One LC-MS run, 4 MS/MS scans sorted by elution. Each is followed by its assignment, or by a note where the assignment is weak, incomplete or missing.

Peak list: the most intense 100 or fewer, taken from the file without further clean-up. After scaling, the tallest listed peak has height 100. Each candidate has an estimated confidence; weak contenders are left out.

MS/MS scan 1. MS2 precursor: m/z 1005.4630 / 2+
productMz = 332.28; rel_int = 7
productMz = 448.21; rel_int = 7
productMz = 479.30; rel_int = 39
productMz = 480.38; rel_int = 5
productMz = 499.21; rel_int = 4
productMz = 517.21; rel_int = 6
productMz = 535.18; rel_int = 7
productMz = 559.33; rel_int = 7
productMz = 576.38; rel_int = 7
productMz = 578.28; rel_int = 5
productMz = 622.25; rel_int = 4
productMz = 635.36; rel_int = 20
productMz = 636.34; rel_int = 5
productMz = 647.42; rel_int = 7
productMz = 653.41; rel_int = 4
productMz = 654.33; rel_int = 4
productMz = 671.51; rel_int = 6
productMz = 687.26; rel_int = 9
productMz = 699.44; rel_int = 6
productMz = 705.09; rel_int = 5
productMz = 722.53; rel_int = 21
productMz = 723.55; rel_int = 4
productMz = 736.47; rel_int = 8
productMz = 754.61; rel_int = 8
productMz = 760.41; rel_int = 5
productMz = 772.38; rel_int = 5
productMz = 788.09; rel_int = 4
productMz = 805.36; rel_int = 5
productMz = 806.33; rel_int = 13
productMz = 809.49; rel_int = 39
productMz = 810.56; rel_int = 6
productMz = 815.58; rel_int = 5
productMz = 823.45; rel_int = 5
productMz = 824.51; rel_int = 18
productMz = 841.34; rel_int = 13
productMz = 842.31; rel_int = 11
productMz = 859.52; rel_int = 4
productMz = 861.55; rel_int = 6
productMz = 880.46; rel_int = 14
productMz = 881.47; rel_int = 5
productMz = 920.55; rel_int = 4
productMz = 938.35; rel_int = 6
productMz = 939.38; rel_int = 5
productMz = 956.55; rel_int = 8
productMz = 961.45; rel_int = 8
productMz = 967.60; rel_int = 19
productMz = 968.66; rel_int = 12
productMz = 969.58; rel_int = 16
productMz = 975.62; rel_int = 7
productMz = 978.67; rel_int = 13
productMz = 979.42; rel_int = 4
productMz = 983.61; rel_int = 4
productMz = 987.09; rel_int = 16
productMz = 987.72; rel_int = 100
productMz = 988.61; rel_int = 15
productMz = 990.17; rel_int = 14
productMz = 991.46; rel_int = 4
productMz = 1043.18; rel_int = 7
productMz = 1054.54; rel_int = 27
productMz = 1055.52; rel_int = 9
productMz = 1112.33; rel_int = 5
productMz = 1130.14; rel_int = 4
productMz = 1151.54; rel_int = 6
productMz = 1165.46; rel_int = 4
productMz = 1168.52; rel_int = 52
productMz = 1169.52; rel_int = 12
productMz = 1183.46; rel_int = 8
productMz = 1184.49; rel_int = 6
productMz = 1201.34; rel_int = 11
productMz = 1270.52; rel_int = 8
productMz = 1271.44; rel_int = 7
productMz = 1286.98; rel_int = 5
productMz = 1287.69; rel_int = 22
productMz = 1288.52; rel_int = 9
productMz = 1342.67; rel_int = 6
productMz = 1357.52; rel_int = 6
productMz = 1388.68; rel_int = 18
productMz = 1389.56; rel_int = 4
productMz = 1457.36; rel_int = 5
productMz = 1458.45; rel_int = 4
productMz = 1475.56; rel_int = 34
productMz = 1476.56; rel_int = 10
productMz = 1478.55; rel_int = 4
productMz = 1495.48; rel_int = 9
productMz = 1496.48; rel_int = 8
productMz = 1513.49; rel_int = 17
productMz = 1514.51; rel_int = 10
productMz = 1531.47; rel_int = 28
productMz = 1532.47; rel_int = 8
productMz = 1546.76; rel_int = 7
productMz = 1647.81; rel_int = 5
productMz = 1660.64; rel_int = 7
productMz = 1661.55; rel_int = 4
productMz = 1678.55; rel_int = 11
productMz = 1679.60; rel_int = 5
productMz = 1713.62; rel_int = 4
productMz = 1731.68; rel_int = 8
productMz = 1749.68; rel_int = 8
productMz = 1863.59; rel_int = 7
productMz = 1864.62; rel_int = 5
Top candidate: SC(cam)DTASTLNSSASSGVFANK(+6) (confidence 70%); something else (confidence 30%)
Peak identities: 1475.56 -> y15 | 1287.69 -> y13 | 635.36 -> y13-H2O²⁺ | 1388.68 -> y14 | 824.51 -> y17²⁺ | 1476.56 -> y15+i | 1288.52 -> y13+i | 956.55 -> y10-NH3 | 1270.52 -> y13-NH3 | 1546.76 -> y16 | 1271.44 -> y13-NH3+i | 535.18 -> b5 | 517.21 -> b5-H2O | 705.09 -> b7-H2O | 1647.81 -> y17 | 1389.56 -> y14+i | 622.25 -> b6

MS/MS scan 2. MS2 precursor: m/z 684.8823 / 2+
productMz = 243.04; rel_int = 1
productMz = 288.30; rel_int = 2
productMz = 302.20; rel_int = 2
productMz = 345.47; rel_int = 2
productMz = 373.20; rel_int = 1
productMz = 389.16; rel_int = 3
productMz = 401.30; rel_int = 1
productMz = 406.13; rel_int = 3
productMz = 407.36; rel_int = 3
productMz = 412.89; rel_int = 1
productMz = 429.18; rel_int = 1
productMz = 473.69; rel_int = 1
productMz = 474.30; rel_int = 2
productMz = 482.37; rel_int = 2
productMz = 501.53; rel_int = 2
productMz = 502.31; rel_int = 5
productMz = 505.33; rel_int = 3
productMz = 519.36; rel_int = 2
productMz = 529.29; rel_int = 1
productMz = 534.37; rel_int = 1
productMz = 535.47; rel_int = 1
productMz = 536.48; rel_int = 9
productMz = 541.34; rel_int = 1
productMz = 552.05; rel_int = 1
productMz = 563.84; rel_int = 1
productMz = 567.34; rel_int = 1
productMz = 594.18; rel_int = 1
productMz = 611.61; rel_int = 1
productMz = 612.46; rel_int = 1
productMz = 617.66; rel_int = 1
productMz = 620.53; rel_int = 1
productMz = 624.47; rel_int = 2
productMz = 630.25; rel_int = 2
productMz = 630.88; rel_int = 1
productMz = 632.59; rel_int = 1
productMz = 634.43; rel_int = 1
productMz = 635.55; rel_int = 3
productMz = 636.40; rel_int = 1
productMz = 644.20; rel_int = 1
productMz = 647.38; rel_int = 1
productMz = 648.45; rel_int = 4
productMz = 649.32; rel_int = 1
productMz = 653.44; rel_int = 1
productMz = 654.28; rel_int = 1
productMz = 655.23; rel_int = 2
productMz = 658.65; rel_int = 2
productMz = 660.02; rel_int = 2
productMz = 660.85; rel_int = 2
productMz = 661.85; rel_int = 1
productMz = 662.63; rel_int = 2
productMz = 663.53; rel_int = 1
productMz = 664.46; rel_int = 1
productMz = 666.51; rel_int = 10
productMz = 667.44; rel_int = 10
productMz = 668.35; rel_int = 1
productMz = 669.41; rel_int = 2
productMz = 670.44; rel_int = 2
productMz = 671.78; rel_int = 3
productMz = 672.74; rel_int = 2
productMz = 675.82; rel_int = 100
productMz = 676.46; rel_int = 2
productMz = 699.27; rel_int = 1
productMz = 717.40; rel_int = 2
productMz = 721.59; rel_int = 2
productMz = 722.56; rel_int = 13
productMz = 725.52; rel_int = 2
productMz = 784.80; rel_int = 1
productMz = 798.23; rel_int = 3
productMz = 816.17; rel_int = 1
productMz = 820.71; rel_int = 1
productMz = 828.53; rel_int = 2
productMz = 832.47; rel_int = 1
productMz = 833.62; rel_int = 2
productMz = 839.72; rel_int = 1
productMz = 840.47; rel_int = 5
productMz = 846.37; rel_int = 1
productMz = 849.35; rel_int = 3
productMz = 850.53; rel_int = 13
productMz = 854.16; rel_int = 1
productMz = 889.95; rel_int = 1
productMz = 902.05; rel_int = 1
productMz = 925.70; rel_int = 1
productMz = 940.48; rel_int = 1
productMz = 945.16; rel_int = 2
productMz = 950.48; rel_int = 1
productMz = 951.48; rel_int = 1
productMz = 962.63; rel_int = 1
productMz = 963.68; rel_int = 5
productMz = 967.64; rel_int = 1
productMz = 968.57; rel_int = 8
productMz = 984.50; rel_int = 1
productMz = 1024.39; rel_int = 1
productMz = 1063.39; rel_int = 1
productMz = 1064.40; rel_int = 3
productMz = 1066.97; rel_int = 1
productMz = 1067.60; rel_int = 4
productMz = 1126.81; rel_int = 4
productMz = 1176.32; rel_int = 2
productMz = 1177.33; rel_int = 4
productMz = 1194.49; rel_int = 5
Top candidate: QNYIQSVELIR(+6) (confidence 99%)
Backbone bonds with an ion: 7 of 10
Peak identities: 675.82 -> precursor-H2O²⁺ | 850.53 -> y7 | 722.56 -> y6 | 536.48 -> y4 | 963.68 -> y8 | 502.31 -> b4-NH3 | 1126.81 -> y9 | 389.16 -> b3-NH3 | 407.36 -> y3 | 635.55 -> y5 | 406.13 -> b3 | 519.36 -> b4 | 636.40 -> y5+i

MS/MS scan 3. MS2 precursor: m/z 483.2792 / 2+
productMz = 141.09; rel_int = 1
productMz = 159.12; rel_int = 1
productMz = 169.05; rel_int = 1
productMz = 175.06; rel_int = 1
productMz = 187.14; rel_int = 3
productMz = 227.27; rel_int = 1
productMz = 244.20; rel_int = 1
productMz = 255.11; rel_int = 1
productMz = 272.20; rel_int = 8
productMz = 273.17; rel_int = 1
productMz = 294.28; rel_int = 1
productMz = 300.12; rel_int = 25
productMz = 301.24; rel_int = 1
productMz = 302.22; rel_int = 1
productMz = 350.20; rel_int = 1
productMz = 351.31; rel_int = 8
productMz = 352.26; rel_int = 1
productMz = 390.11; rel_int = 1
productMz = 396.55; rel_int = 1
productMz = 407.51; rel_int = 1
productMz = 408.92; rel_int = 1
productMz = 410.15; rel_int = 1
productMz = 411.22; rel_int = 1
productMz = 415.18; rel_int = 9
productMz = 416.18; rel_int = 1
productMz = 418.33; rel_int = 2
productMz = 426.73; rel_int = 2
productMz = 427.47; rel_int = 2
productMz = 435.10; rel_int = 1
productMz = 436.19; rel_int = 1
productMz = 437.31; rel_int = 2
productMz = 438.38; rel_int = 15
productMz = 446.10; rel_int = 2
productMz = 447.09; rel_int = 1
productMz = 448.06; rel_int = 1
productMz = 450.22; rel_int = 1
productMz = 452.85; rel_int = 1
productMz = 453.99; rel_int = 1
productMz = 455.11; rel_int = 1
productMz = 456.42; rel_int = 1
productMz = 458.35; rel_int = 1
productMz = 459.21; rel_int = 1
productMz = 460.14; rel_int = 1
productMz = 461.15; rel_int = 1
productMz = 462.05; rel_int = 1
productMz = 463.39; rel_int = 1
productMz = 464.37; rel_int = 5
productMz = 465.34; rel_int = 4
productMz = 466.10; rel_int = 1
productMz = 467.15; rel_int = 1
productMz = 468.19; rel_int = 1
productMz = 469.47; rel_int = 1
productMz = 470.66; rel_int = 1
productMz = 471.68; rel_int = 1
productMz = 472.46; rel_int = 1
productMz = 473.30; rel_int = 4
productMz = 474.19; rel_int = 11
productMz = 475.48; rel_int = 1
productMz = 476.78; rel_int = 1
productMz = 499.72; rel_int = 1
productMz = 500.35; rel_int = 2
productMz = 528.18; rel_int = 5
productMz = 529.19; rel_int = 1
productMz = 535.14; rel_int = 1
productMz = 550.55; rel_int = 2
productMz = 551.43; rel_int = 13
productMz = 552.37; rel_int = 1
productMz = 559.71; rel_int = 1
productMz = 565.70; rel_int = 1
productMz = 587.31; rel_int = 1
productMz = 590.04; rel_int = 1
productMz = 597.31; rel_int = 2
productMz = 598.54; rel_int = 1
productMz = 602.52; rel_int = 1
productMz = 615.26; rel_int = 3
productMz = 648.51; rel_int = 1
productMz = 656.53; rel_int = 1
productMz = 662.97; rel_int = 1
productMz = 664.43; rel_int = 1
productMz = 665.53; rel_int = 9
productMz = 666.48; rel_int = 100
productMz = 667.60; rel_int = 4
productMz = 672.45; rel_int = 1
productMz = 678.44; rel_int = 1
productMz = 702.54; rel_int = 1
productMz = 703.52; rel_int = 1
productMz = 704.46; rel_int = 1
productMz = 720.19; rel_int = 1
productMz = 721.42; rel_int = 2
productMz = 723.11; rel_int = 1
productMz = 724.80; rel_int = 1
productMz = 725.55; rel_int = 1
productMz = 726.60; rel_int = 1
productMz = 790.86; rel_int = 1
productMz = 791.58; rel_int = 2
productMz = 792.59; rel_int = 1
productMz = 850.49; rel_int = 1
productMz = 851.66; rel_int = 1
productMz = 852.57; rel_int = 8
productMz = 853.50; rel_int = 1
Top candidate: IWDISGLR(+6) (confidence 99%)
Backbone bonds with an ion: 5 of 7
Peak identities: 666.48 -> y6 | 300.12 -> b2 | 438.38 -> y4 | 551.43 -> y5 | 474.19 -> precursor-H2O²⁺ | 415.18 -> b3 | 272.20 -> a2 | 852.57 -> y7 | 351.31 -> y3 | 667.60 -> y6+i | 615.26 -> b5 | 500.35 -> a4 | 416.18 -> b3+i | 552.37 -> y5+i | 853.50 -> y7+i | 352.26 -> y3+i

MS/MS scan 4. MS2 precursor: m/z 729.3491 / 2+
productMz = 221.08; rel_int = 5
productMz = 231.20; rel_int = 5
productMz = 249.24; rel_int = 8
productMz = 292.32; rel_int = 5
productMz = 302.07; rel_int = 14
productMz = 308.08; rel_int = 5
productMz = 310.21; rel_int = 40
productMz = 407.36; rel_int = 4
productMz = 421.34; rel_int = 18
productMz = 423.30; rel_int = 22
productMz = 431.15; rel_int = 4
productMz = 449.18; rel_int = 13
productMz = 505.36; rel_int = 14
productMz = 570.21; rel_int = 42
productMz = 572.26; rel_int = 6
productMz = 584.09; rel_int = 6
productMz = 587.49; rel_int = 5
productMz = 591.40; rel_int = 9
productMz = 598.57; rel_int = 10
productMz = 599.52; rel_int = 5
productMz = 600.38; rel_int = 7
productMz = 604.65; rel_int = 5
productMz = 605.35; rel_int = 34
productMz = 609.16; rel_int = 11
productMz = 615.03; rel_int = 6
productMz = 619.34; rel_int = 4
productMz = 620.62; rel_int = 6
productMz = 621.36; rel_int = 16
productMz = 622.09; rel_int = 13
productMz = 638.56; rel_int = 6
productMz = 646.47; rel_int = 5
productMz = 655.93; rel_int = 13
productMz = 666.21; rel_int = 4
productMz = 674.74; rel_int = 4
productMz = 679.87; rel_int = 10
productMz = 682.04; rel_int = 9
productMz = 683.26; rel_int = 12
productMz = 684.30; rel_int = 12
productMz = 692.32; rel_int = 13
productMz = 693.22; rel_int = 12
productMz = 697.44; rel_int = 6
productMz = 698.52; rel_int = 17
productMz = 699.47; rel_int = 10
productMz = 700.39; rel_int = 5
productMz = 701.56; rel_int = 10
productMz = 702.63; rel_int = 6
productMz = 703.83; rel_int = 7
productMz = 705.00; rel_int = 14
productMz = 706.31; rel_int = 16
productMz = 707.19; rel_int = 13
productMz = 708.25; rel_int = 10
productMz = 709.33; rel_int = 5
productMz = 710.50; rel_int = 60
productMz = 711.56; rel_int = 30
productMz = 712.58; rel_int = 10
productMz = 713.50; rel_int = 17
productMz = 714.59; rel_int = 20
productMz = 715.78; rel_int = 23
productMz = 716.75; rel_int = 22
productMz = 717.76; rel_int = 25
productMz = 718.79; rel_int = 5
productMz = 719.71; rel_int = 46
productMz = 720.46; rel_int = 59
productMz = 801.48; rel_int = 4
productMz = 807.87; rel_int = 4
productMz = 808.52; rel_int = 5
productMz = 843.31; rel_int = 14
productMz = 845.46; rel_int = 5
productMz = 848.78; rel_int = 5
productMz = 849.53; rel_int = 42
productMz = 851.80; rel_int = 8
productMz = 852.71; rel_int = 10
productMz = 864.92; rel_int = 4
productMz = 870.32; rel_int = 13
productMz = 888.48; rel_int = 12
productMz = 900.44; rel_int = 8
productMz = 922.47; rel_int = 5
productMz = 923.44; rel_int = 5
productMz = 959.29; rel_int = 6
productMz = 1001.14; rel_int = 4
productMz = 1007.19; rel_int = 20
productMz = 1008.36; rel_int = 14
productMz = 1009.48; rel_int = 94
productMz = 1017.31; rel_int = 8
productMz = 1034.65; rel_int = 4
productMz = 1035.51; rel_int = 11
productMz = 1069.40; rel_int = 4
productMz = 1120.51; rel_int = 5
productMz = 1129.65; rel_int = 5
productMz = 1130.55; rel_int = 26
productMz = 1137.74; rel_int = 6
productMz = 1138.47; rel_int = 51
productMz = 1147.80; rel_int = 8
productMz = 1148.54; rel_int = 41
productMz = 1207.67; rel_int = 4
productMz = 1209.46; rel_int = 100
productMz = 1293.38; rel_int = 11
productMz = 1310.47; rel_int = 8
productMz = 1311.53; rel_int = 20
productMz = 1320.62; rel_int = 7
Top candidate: FTAEC(cam)LC(cam)FIYK(+6) (confidence 98%)
Backbone bonds with an ion: 5 of 10
Peak identities: 1209.46 -> y9 | 1009.48 -> y7 | 720.46 -> precursor-H2O²⁺ | 1138.47 -> y8 | 570.21 -> y8²⁺ | 849.53 -> y6 | 605.35 -> y9²⁺ | 505.36 -> y7²⁺ | 302.07 -> b3-H2O | 655.93 -> y10²⁺ | 449.18 -> b4 | 609.16 -> b5 | 249.24 -> b2 | 1310.47 -> y10 | 1120.51 -> y8-H2O | 292.32 -> a3 | 221.08 -> a2 | 231.20 -> b2-H2O | 431.15 -> b4-H2O

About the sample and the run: The analysed material came from Saccharomyces cerevisiae. Sample details: material: daughter cells; treatment: alpha-factor synchronization; time: one cell cycle after G1 release; fraction: fraction 10. Proteins were subjected to digestion with trypsin. What were the spectra measured on? LTQ Orbitrap. Fragment m/z values are accurate only to about 0.5.